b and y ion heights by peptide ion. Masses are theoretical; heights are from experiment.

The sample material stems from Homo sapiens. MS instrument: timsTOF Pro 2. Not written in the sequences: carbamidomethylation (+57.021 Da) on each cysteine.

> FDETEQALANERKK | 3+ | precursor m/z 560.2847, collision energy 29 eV
263.103	237	b_2
373.219	365	y_6(2+)
392.145	167	b_3
429.761	402	y_7(2+)
431.309	136	y_3
465.280	318	y_8(2+)
493.193	206	b_4
529.309	305	y_9(2+)
560.352	162	y_4
593.831	581	y_10(2+)
622.235	136	b_5
644.354	602	y_11(2+)
674.394	183	y_5
708.876	999	y_12(2+)
745.432	521	y_6
766.389	623	y_13(2+)
766.871	344	b_13(2+)
858.516	263	y_7
929.553	23	y_8
1057.611	180	y_9

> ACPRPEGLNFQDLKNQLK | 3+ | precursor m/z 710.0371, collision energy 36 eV
498.240	738	b_9(2+)
502.298	291	y_4
567.319	291	y_9(2+)
571.774	325	b_10(2+)
582.282	174	b_5
624.341	382	y_10(2+)
630.393	235	y_5
635.804	999	b_11(2+)
693.317	348	b_12(2+)
709.394	276	y_12(2+)
711.324	79	b_6
743.477	601	y_6
749.859	439	b_13(2+)
768.346	348	b_7
813.906	314	b_14(2+)
822.441	114	y_14(2+)
858.504	235	y_7
870.928	367	b_15(2+)
881.430	182	b_8
934.957	590	b_16(2+)
949.018	269	y_16(2+)
986.563	261	y_8
995.473	276	b_9
1133.631	394	y_9
1142.541	348	b_10
1247.674	280	y_10
1270.600	102	b_11

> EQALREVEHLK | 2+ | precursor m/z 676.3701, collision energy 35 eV
754.409	212	y_6
955.484	999	b_8
1023.595	478	y_8
1092.543	375	b_9
1205.627	418	b_10

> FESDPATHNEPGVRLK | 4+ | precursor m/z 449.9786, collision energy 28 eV
456.767	639	y_8(2+)
479.177	656	b_4
515.366	378	y_4
525.296	157	y_9(2+)
564.733	738	b_10(2+)
572.388	749	y_5
611.339	749	y_11(2+)
659.865	999	y_12(2+)
669.441	906	y_6
748.315	453	b_7
798.483	598	y_7
912.526	418	y_8

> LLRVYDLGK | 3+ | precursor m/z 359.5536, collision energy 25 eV
317.218	999	y_3
383.277	317	b_3
432.245	364	y_4
482.285	541	y_8(2+)
760.435	541	b_6
873.519	208	b_7

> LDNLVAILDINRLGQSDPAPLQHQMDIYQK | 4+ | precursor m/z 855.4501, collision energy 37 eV
229.118	247	b_2
343.161	999	b_3
438.235	301	y_3
456.245	624	b_4
463.226	147	y_7(2+)
531.755	522	y_8(2+)
551.319	163	y_4
555.314	487	b_5
626.351	301	b_6
675.891	378	b_12(2+)
700.853	448	y_11(2+)
739.435	186	b_7
784.898	298	y_13(2+)
797.386	365	y_6
824.973	355	b_15(2+)
852.519	224	b_8
885.928	388	y_15(2+)
925.445	221	y_7
926.002	259	b_17(2+)
978.468	208	y_17(2+)
1010.047	336	b_19(2+)
1058.573	224	b_20(2+)
1062.504	224	y_8
1170.082	266	y_20(2+)
1190.562	80	y_9
1284.137	272	y_22(2+)
1400.699	77	y_11
1432.740	147	y_25(2+)
1463.858	35	b_13